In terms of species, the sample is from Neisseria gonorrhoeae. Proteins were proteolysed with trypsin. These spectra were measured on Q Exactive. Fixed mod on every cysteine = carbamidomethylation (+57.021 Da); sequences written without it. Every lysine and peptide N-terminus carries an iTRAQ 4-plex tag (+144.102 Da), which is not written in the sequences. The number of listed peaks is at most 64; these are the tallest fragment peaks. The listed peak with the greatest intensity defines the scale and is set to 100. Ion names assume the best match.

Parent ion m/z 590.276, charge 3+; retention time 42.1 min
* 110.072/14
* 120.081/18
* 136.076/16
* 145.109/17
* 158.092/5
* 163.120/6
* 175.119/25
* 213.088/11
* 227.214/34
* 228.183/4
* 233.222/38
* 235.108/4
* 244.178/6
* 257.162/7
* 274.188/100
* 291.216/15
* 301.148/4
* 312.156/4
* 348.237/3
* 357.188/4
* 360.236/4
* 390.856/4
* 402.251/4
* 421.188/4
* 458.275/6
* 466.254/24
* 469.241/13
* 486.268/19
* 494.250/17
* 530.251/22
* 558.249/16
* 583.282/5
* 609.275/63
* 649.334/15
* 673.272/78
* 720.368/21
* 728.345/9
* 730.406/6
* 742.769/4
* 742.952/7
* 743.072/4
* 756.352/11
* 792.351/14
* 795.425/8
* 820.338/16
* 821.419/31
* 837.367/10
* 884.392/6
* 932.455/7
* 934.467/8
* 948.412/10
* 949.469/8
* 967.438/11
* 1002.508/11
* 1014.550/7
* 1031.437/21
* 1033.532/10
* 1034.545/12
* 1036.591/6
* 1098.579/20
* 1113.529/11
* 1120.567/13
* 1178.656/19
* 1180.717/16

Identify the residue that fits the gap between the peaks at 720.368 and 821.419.
Spacing 101.051 -> threonine (T), residue mass 101.048.

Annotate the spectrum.
175.119: y1 +R
274.188: y2 +V
486.268: y4 +PD
649.334: y5 +Y
720.368: y6 +A
821.419: y7 +T
949.469: y8 +Q
421.188: b2 +M[Oxidation]E
558.249: b3 +H
673.272: b4 +D
820.338: b5 +F
948.412: b6 +Q
158.092: y1-17
257.162: y2-17
469.241: y4-17
932.455: y8-17
357.188: b2-64
494.250: b3-64
609.275: b4-64
1031.437: b7-18
530.251: a3
792.351: a5
213.088: internal PD
235.108: internal AY
312.156: internal PDV
110.072: H immonium
120.081: F immonium
136.076: Y immonium
145.109: whole tag

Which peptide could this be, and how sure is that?
M[Oxidation]EHDFQTAYPDVR [99%]

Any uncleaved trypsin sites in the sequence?
Missed cleavages: none.

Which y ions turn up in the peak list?
y1, y2, y4, y5, y6, y7 and y8.